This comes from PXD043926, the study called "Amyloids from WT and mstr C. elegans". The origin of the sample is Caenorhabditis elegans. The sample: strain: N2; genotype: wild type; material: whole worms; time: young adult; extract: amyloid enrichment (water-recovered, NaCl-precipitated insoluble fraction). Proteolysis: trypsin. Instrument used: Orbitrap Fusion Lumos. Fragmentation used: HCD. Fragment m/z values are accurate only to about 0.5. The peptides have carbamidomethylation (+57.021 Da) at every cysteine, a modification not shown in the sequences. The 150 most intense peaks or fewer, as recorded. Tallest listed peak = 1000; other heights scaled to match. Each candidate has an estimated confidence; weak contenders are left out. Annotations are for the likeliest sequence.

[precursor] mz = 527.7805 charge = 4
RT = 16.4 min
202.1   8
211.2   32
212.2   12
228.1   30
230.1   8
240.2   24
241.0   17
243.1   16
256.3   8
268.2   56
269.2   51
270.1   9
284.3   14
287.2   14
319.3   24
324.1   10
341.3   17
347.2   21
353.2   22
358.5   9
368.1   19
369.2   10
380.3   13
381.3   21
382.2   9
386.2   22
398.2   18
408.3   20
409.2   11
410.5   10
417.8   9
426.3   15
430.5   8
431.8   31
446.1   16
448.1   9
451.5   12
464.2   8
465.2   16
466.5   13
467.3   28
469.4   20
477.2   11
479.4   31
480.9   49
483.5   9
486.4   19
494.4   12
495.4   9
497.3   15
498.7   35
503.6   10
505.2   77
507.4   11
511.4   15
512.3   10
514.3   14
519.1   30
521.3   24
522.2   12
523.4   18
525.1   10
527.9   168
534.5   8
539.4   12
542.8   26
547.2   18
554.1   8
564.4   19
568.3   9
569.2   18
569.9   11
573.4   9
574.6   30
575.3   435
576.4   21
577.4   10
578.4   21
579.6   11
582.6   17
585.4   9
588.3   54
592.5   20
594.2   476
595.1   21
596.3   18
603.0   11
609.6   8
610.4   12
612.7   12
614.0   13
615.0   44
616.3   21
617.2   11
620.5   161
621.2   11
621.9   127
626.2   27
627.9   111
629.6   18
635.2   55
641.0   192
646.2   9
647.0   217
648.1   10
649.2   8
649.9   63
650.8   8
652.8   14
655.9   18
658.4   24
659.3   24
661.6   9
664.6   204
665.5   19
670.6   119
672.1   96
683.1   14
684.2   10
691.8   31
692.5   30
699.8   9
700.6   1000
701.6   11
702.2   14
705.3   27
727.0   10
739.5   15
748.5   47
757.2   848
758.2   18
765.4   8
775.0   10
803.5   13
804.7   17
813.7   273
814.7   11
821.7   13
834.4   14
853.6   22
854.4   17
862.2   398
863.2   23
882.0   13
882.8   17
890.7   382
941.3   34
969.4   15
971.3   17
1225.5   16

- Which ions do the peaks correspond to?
  705.3 y5, 353.2 y5^2, 615.0 y9^2, 672.1 y10^2 +N, 700.6 y11^2 +G, 757.2 y12^2 +L, 813.7 y13^2 +I, 862.2 y14^2 +P, 575.3 y14^3, 890.7 y15^2 +G, 594.2 y15^3, 941.3 y16^2 +T, 627.9 y16^3, 647.0 y17^3 +G, 670.6 y18^3 +A, 228.1 b3 +VAG, 386.2 b5 +TG, 621.9 y16-H2O^3, 664.6 y18-H2O^3, 578.4 b7-H2O, 431.8 b10-H2O^2

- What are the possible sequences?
  VAGTGPILGNTRHEESWKR
Reliability: 99%

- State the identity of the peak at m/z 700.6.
  That's y11^2 at m/z 700.6, in other words the last 11 residues (GNTRHEESWKR), charge 2+.

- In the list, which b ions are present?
  b3 and b5.